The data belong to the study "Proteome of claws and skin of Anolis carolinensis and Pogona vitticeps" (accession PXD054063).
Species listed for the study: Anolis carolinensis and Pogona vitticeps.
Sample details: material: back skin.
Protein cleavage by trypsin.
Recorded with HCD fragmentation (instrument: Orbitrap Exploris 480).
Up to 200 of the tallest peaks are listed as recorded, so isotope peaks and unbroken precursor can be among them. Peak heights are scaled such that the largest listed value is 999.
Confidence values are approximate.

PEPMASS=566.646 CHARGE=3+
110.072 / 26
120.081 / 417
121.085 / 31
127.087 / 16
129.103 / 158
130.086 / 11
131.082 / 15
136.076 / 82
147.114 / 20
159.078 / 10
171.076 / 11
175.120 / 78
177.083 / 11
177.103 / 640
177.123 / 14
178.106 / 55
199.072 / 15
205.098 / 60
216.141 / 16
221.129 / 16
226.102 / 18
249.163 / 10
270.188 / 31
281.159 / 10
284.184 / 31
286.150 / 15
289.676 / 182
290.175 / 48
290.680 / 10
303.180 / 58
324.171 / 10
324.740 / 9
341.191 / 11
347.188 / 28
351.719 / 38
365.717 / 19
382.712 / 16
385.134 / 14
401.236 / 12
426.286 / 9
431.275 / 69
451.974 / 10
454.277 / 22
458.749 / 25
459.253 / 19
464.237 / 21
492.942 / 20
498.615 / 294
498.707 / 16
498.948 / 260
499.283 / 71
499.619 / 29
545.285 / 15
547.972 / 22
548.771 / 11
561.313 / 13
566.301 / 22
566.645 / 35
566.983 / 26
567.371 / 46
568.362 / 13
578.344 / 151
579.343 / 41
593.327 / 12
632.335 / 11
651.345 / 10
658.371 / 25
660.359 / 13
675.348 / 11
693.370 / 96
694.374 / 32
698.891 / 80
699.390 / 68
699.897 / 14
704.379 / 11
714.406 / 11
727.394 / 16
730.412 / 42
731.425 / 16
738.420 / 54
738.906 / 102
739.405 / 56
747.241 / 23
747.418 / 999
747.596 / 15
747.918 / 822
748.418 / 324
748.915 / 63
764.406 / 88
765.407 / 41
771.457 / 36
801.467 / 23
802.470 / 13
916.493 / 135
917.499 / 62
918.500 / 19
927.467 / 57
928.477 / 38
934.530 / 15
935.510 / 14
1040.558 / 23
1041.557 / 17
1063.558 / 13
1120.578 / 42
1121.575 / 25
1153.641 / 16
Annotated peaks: {"120.081": "imm. F", "121.085": "imm. F iso1", "136.076": "imm. Y", "175.120": "y1", "177.103": "a2", "178.106": "a2 iso1", "205.098": "b2", "216.141": "y3^2+", "281.159": "y4-NH3^2+", "286.150": "y2-NH3", "289.676": "y4^2+", "290.175": "y4^2+ iso1", "290.680": "y4^2+ iso2", "303.180": "y2", "347.188": "y5^2+", "382.712": "y6^2+", "431.275": "y3", "454.277": "internal-PSRI", "464.237": "y7^2+", "498.615": "y12^3+", "498.948": "y12^3+ iso1", "499.283": "y12^3+ iso2", "499.619": "y12^3+ iso3", "545.285": "b5", "561.313": "y4-NH3", "566.645": "precursor^3+", "566.983": "precursor^3+ iso1", "578.344": "y4", "579.343": "y4 iso1", "658.371": "b6", "693.370": "y5", "694.374": "y5 iso1", "698.891": "y11^2+", "699.390": "y11^2+ iso1", "699.897": "y11^2+ iso2", "738.420": "y12-H2O^2+", "738.906": "y12-NH3^2+", "739.405": "y12-NH3^2+ iso1", "747.418": "y12^2+", "747.918": "y12^2+ iso1", "748.418": "y12^2+ iso2", "748.915": "y12^2+ iso3", "764.406": "y6", "765.407": "y6 iso1", "771.457": "b7", "927.467": "y7", "928.477": "y7 iso1", "1040.558": "y8", "1041.557": "y8 iso1", "1120.578": "b10", "1121.575": "b10 iso1", "1153.641": "y9"}
Rank 1: GFPSRILYADFKQR
Confidence: almost certain, 99%
Mods: none
Calculated mass: 1696.9049 Da
Bonds covered: 11 of 13
Residues whose order the peaks leave open: G1-F2, S4-R5